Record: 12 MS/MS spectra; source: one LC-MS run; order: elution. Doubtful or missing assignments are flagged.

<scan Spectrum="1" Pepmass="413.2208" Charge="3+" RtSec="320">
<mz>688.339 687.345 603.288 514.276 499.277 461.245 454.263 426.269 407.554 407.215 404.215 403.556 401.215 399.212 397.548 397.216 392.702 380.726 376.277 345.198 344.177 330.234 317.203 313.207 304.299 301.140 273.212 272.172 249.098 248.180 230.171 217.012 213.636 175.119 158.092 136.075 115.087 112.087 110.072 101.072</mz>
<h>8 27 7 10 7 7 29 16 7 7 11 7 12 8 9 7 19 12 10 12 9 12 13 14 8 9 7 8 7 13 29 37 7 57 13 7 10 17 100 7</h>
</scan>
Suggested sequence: [+229.1629]-SHPPEQGTR (0.95)
Species: Rattus norvegicus
Matched peaks: imm. H 110.072, y1 175.119, b2 454.263, whole tag 230.171, y6 687.345, y7 2+ 392.702, imm. R-NH3 112.087, a2 426.269, b1 317.203, y1-NH3 158.092, y6 2+ 344.177, p-H2O 3+ isotope 407.554, y4 461.245, imm. Q 101.072, p-H2O 3+ 407.215

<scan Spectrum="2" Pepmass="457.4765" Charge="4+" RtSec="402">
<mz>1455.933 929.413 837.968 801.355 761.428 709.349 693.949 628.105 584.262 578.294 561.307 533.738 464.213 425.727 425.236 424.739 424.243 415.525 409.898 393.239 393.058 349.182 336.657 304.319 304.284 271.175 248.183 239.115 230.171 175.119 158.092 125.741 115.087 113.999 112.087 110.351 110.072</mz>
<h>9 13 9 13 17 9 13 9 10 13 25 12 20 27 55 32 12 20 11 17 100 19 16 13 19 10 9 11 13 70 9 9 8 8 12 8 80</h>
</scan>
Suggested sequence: [+229.1629]-ETTVTHQEAHDSSR (0.99)
Species: Rattus norvegicus
Matched peaks: imm. H 110.072, y1 175.119, b3 561.307, y4 464.213, y3 349.182, b5 761.428, y6 2+ 336.657, whole tag 230.171, y8 929.413, y7 801.355, b8 2+ 578.294, imm. R-NH3 112.087, y9 2+ 533.738, TH internal 239.115, y10 2+ 584.262, y1-NH3 158.092

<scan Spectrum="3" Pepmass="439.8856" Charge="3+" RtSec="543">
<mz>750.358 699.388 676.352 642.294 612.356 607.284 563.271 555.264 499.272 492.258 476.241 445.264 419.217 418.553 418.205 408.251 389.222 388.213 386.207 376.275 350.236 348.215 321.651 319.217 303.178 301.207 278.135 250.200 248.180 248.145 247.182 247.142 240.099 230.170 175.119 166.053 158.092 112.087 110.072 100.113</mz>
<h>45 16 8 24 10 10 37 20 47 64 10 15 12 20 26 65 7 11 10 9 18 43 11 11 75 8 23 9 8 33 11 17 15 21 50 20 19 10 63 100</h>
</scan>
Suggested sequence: [+229.1629]-AM[+15.9949]DLSHDQR (0.99)
Species: Rattus norvegicus
Matched peaks: y2 303.178, imm. H 110.072, y1 175.119, b3-CH4SO 499.272, b3 563.271, y3 418.205, y5 642.294, y4 2+ 278.135, whole tag 230.170, p-CH4SO 3+ 418.553, y4 555.264, y1-NH3 158.092, b5-CH4SO 699.388, y5 2+ 321.651, b4-CH4SO 612.356, imm. R-NH3 112.087, b1 301.207, b4 676.352

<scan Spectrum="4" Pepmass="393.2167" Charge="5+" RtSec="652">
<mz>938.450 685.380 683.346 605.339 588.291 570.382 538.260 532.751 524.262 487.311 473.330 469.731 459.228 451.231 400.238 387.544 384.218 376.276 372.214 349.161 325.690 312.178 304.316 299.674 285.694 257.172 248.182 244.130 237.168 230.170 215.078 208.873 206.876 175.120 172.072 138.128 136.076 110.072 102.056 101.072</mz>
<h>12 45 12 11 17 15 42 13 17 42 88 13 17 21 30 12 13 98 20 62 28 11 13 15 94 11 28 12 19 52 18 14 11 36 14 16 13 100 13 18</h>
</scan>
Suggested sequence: [+229.1629]-DHAEQQHIAAQQK[+229.1629] (0.90)
Species: Rattus norvegicus
Matched peaks: imm. H 110.072, y1 376.276, whole tag 230.170, b7 2+ 538.260, y2-NH3 487.311, imm. Q 101.072, b6 2+ 469.731, imm. E 102.056, b6 938.450

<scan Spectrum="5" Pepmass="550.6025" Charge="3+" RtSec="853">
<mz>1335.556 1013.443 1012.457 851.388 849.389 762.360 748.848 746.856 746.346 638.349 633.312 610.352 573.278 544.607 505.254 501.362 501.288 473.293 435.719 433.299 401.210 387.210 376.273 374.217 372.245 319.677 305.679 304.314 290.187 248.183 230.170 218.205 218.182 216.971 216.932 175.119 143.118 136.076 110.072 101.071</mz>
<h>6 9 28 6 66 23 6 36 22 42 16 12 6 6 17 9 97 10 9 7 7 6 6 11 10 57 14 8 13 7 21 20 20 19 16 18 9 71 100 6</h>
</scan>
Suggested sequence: [+229.1629]-AAEHYSEQMAQR (0.99)
Species: Rattus norvegicus
Matched peaks: imm. H 110.072, b3 501.288, imm. Y 136.076, y7 849.389, b4 2+ 319.677, b4 638.349, y8 1012.457, y6 762.360, whole tag 230.170, y1 175.119, y4 505.254, y5 633.312, a4 610.352, y3 374.217, b2 372.245, a3 473.293, b6-H2O 2+ 435.719, b5 2+ 401.210, imm. Q 101.071, p-H2O 3+ 544.607, b8 2+ 573.278

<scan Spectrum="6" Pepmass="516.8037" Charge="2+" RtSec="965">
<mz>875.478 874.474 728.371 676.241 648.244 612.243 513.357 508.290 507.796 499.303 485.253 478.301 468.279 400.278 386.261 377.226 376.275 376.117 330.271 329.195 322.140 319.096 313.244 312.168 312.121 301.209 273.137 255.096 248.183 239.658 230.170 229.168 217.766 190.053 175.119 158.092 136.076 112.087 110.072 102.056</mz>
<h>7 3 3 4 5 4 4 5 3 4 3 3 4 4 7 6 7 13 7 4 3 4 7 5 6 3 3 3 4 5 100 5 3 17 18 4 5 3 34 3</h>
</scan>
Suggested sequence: [+229.1629]-AVLSSGNR (0.90)
Species: Rattus norvegicus
Matched peaks: whole tag 230.170, y1 175.119, p-NH3 2+ 508.290, y1-NH3 158.092, b3 513.357, b2 400.278, p-H2O 2+ 507.796, b1 301.209, imm. R-NH3 112.087

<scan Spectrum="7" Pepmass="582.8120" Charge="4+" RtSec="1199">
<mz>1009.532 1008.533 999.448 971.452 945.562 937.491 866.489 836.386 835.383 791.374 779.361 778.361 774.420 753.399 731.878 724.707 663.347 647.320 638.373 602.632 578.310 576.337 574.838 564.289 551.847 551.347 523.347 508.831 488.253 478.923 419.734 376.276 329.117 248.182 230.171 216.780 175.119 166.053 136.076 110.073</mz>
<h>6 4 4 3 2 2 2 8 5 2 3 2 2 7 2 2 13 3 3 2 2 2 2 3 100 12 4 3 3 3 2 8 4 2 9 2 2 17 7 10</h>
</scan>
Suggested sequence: [+229.1629]-HK[+229.1629]EENNDHLDDFK[+229.1629] (0.99)
Species: Rattus norvegicus
Matched peaks: b7 2+ 663.347, imm. H 110.073, whole tag 230.171, y1 376.276, y4 753.399, y2 523.347, y3 638.373, b10 3+ 564.289, b8 3+ 488.253, y5 866.489, p-H2O 4+ 578.310, b8 2+ 731.878, b11 3+ 602.632

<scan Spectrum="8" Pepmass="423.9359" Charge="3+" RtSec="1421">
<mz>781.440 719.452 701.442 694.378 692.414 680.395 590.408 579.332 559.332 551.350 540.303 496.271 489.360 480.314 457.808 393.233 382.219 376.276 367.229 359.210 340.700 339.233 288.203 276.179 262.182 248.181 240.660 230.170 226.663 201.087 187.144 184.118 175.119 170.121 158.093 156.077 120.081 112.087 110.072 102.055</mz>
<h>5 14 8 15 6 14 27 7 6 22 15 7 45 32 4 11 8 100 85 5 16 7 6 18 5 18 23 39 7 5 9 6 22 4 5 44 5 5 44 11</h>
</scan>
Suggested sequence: [+229.1629]-HLAETLK[+229.1629] (0.99)
Species: Rattus norvegicus
Matched peaks: y1 376.276, b1 367.229, y2 489.360, imm. H 110.072, whole tag 230.170, b2 480.314, y3 590.408, b2 2+ 240.660, b3 551.350, b3 2+ 276.179, b4 2+ 340.700, b4 680.395, y4 719.452, imm. E 102.055, y4-H2O 701.442, b5-H2O 2+ 382.219, a1 339.233, b1 2+ 184.118, AE internal 201.087, b5 781.440

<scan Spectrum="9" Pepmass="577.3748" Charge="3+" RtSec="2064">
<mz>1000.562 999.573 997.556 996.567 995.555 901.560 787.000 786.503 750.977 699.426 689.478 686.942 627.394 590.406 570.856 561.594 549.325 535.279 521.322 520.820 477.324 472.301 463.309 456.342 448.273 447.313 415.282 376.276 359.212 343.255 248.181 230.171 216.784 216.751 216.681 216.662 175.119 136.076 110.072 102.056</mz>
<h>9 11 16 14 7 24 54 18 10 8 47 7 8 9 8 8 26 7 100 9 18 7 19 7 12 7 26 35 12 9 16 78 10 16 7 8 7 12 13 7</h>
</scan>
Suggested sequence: [+229.1629]-ELK[+229.1629]PDVITK[+229.1629] (0.99)
Species: Rattus norvegicus
Matched peaks: b5 2+ 521.322, whole tag 230.171, y4 689.478, y1 376.276, b3 2+ 415.282, y6 901.560, y2 477.324, b1 359.212, y3 590.406, b6 2+ 570.856, b7 2+ 627.394, imm. E 102.056, b2 472.301

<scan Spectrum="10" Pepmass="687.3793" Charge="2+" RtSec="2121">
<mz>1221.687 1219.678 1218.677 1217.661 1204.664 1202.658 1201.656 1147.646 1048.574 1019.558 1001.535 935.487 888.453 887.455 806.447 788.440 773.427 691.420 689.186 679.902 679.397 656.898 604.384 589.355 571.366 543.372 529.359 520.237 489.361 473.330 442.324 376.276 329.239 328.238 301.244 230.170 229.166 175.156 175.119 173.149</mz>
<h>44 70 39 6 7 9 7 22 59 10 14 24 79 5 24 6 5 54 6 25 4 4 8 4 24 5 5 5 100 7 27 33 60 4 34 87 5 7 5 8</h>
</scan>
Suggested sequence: [+229.1629]-ISVPLDSEER (0.85)
Species: Rattus norvegicus
Matched peaks: whole tag 230.170, y1 175.119, y4 520.237, b3 529.359

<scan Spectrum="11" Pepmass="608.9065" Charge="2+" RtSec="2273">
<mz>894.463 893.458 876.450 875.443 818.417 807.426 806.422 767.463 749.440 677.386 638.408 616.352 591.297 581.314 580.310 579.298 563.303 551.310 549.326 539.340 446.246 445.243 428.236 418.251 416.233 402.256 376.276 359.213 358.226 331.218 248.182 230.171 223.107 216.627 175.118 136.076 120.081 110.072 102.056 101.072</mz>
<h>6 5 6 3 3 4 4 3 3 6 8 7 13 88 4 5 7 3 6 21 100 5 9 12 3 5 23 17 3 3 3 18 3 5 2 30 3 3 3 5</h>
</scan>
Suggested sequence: [+229.1629]-QLGSILK[+229.1629] (0.50) / [+229.1629]-QLSLAVK[+229.1629] (0.05)
More than one peptide fits the precursor and some of the fragments.
Matched peaks (top candidate): y1 376.276, whole tag 230.171, imm. Q 101.072, b1 358.226
Further peaks fit a co-eluting peptide: [+229.1629]-ATFQESYQVYK[+229.1629]/3 at m/z 608.00, with b2 402.256, y2 539.340, b3 549.326, y3 638.408, b4 677.386, b5 806.422, b6 893.458

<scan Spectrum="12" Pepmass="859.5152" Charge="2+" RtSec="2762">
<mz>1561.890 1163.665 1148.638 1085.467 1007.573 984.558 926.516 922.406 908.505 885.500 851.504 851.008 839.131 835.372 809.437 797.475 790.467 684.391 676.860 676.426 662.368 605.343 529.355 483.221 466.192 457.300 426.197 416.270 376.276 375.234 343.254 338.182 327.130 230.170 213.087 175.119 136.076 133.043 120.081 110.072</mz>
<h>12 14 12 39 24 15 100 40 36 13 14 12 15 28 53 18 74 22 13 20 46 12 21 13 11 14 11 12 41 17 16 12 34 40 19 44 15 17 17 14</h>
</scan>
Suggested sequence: [+229.1629]-LNLGEEVPVIIHR (0.99)
Species: Rattus norvegicus
Matched peaks: y1 175.119, whole tag 230.170, b1 343.254, b7 984.558, b9-NH3 1163.665, p-NH3 2+ isotope 851.504, imm. H 110.072, b2 457.300, b6 885.500, p-NH3 2+ 851.008, y10 1148.638
Further peaks fit a co-eluting peptide: [+229.1629]-SVLFNPDGC[+57.0215]C[+57.0215]LYSGC[+57.0215]QDSLR/3 at m/z 859.73, with y3 375.234, b2 416.270, b3 529.355, b4 676.426, b5 790.467, y7 835.372, y8 922.406, y9 1085.467

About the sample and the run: Taxonomy: Rattus norvegicus. Sample details: material: adenohypophysis; multiplexed conditions: negative control and GnRH (gonadorelin) treated. The digestion used trypsin. Fragmentation: HCD; instrument: Q Exactive HF.